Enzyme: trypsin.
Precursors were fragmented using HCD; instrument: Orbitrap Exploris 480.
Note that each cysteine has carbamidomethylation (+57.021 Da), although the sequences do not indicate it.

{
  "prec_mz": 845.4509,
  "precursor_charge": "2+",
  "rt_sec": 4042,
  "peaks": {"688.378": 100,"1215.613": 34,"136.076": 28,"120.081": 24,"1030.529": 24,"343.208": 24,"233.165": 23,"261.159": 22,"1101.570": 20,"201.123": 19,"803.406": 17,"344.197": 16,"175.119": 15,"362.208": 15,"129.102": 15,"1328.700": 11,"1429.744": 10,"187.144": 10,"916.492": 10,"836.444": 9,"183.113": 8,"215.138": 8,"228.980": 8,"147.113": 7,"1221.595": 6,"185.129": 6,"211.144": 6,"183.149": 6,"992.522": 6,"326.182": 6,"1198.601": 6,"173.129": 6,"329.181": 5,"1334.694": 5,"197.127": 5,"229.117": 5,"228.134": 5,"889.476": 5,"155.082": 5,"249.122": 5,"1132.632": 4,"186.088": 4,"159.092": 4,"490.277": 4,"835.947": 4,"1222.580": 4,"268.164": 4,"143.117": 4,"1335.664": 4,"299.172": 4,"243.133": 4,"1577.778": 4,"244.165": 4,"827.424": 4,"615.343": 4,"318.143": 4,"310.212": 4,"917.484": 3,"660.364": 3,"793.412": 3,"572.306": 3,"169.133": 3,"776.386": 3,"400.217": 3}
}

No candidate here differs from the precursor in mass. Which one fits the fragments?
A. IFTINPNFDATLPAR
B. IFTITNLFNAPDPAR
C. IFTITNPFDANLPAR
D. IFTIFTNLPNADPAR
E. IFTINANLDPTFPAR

Option E.

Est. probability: 99%
Peaks accounted for: [(120.081, "imm. F"), (175.119, "y1"), (186.088, "int(NA)"), (187.144, "int(TI-CO)"), (197.127, "int(TI-H2O)"), (201.123, "int(LD-CO)"), (215.138, "int(TI)"), (228.134, "int(IN)"), (229.117, "int(LD)"), (233.165, "a2"), (249.122, "int(FT)"), (261.159, "b2"), (299.172, "int(INA)"), (326.182, "y3-NH3"), (329.181, "int(TIN)"), (343.208, "y3"), (344.197, "b3-H2O"), (362.208, "b3"), (400.217, "int(TINA)"), (490.277, "y4"), (572.306, "b5-NH3"), (688.378, "y6"), (803.406, "y7"), (836.444, "prec-H2O^2"), (916.492, "y8"), (1030.529, "y9"), (1101.570, "y10"), (1215.613, "y11"), (1328.700, "y12"), (1429.744, "y13")]